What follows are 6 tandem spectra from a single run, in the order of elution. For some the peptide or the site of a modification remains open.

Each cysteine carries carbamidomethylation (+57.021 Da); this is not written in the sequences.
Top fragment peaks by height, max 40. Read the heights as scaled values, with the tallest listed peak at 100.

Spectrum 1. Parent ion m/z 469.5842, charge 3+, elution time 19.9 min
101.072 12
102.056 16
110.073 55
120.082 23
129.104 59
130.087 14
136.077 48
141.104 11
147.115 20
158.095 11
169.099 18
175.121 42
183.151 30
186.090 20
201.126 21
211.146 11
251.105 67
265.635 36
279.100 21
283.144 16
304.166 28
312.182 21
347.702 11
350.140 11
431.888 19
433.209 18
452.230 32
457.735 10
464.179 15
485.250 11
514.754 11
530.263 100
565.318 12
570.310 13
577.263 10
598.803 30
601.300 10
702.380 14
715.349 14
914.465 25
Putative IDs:
1) LPPANPDHIGGYR (prob. 99%)
Peak identities: 110.073 [imm H] | 136.077 [imm Y] | 158.095 [y1-NH3] | 175.121 [y1] | 183.151 [a2] | 211.146 [b2] | 283.144 [PAN internal] | 431.888 [y12^3] | 452.230 [y4] | 457.735 [y8^2] | 514.754 [y9^2] | 565.318 [y5] | 598.803 [y11^2] | 702.380 [y6] | 914.465 [y8]

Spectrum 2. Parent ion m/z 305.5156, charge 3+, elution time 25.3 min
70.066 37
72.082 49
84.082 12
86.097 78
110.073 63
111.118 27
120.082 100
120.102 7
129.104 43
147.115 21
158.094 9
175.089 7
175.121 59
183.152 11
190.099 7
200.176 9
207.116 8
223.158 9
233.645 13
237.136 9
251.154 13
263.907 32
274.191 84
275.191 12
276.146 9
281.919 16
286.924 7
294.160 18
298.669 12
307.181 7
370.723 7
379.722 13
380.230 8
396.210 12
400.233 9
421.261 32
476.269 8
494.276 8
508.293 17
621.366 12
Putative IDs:
1) GVHLSFVR (prob. 99%)
Peak identities: 72.082 [imm V] | 86.097 [imm L/I] | 110.073 [imm H] | 120.082 [imm F] | 129.104 [a2] | 158.094 [y1-NH3] | 175.121 [y1] | 223.158 [HL-CO internal] | 237.136 [VH internal] | 251.154 [HL internal] | 274.191 [y2] | 276.146 [b3-H2O] | 294.160 [b3] | 370.723 [y6-H2O^2] | 379.722 [y6^2] | 421.261 [y3] | 476.269 [b5-H2O] | 494.276 [b5] | 508.293 [y4]

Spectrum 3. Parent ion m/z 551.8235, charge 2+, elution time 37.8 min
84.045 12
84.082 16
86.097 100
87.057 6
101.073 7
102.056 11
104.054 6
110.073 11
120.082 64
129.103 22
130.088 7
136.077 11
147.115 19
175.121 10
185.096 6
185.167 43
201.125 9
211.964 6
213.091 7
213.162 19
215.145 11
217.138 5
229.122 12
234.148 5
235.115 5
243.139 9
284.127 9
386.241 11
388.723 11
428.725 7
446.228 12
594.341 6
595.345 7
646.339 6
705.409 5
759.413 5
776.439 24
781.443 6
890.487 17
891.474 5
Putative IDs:
1) LVNPANVTFK (prob. 60%)
2) something unlisted (prob. 40%)
Peak identities: 84.082 [imm K-NH3] | 86.097 [imm L/I] | 87.057 [imm N] | 120.082 [imm F] | 129.103 [y1-H2O] | 130.088 [y1-NH3] | 147.115 [y1] | 185.167 [a2] | 201.125 [VT internal] | 213.162 [b2] | 388.723 [y7^2] | 759.413 [y7-NH3] | 776.439 [y7] | 890.487 [y8]

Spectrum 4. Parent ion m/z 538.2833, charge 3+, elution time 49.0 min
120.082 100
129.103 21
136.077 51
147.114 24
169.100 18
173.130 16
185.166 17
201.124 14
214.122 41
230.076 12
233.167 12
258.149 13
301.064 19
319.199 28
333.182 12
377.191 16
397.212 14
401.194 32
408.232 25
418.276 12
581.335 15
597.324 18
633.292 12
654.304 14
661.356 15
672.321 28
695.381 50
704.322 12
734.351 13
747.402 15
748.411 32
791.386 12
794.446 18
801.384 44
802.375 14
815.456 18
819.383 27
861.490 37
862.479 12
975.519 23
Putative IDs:
1) GHSLGYGFVNYVTAK (prob. 90%)
Peak identities: 120.082 [imm F] | 129.103 [y1-H2O] | 136.077 [imm Y] | 147.114 [y1] | 201.124 [y2-NH3] | 214.122 [VN internal] | 258.149 [SLG internal] | 319.199 [y3] | 377.191 [b4-H2O] | 401.194 [b8-H2O^2] | 418.276 [y4] | 581.335 [y5] | 654.304 [b7-H2O] | 672.321 [b7] | 695.381 [y6] | 791.386 [a8] | 794.446 [y7] | 801.384 [b8-H2O] | 819.383 [b8]

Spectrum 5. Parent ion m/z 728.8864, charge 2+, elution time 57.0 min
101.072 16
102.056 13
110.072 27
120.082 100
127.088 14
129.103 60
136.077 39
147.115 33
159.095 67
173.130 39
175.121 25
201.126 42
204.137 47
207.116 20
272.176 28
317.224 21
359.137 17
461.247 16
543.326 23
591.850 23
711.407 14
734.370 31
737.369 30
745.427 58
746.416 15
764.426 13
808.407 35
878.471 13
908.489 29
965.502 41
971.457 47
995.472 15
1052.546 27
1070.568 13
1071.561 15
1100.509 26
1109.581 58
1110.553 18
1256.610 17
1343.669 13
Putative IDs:
1) ISFGSGYGGNSLLGK (prob. 99%)
Peak identities: 120.082 [imm F] | 129.103 [y1-H2O] | 136.077 [imm Y] | 147.115 [y1] | 173.130 [a2] | 201.126 [b2] | 204.137 [y2] | 317.224 [y3] | 745.427 [y8] | 908.489 [y9] | 965.502 [y10] | 1052.546 [y11] | 1109.581 [y12] | 1343.669 [y14]

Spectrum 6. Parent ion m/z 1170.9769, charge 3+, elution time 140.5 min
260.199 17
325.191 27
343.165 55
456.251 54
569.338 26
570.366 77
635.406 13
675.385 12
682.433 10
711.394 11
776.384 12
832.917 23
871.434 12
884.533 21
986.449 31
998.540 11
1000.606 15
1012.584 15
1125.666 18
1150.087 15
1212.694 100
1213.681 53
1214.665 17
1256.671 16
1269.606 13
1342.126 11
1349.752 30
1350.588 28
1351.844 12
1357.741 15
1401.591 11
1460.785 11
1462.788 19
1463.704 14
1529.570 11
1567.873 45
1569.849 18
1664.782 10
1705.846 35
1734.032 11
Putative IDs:
1) DVQIILESCHNQNILGTILHPN(deam)GNITELLLK (prob. 85%)
2) something unlisted (prob. 15%)
Peak identities: 260.199 [y2] | 343.165 [b3] | 456.251 [b4] | 569.338 [b5] | 675.385 [y12^2] | 776.384 [b13^2] | 832.917 [b14^2] | 1000.606 [y9] | 1150.087 [b20^2] | 1212.694 [y11] | 1349.752 [y12] | 1462.788 [y26-H2O^2] | 1664.782 [b14]

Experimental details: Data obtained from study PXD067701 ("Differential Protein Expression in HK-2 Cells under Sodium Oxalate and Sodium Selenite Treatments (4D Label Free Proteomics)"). Organism of origin: Homo sapiens. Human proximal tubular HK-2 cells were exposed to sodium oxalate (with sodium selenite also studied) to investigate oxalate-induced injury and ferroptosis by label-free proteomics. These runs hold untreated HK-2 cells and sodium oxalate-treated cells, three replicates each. Sample details: strain: HK-2; material: cells. Protease for the digest: trypsin. Fragmentation: HCD; instrument: Q Exactive.